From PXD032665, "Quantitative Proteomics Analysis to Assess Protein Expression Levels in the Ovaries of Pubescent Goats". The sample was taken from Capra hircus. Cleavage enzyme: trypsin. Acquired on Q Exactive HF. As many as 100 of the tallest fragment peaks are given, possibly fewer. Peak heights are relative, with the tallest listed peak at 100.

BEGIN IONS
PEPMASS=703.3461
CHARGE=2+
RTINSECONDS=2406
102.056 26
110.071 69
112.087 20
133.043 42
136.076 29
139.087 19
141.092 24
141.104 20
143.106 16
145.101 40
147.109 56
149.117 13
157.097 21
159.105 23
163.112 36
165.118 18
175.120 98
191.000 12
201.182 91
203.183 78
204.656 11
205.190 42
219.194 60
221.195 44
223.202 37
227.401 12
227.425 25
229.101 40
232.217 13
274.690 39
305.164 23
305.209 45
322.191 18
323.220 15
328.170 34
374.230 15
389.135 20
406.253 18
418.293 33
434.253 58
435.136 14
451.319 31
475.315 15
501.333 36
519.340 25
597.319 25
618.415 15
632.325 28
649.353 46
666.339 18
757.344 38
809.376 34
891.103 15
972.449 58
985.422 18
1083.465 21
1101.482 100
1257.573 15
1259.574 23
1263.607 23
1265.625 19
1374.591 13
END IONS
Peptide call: [iTRAQ8plex]-EYC[Carbamidomethyl]PMVFR - 0.95
Share of listed intensity explained: 31%
Bond coverage: 5 of 7
Order not shown by the fragments: P4-V6
Explained peaks: 175.120 [y(1)+]; 322.191 [y(2)+]; 649.353 [y(5)+]; 809.376 [y(6)+]; 972.449 [y(7)+]; 434.253 [b(1)+]; 597.319 [b(2)+]; 757.344 [b(3)+]; 305.164 [y(2)-NH3+]; 632.325 [y(5)-NH3+]; 406.253 [a(1)+]; 328.170 [PMV internal]; 389.135 [C[Carbamidomethyl]PM internal]; 102.056 [imm E]; 112.087 [imm R-NH3]; 133.043 [imm C(cam)]; 136.076 [imm Y]